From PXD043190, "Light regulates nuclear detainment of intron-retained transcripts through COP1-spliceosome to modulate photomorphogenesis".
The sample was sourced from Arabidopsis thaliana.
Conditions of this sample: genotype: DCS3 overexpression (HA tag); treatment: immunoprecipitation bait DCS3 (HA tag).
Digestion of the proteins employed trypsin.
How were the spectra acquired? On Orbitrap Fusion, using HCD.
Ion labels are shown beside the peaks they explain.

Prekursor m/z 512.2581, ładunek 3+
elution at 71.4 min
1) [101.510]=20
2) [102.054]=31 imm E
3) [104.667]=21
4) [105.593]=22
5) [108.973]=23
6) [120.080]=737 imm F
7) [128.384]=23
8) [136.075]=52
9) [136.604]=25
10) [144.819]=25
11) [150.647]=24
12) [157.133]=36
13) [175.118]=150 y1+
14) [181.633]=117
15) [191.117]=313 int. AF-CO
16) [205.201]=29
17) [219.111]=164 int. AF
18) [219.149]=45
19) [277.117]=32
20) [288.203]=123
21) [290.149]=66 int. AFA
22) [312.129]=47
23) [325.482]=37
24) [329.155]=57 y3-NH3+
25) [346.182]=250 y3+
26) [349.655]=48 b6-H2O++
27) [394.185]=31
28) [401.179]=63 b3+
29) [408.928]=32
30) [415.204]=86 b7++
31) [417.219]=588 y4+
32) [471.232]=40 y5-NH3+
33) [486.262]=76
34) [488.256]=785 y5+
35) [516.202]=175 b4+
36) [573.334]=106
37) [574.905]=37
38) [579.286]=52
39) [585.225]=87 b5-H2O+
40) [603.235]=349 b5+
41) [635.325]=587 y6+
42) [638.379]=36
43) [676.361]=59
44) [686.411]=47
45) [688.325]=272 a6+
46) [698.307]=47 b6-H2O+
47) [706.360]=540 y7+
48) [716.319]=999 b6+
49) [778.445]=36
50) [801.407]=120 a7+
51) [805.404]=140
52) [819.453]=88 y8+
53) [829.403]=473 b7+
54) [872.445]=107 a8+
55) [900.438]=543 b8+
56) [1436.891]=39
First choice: REDDSLLAFAAGNR
Match confidence: confident, 99%
Alternative assignments: nothing close
Modified residues: none
Intensity explained: 85%
Bonds covered: 10 of 13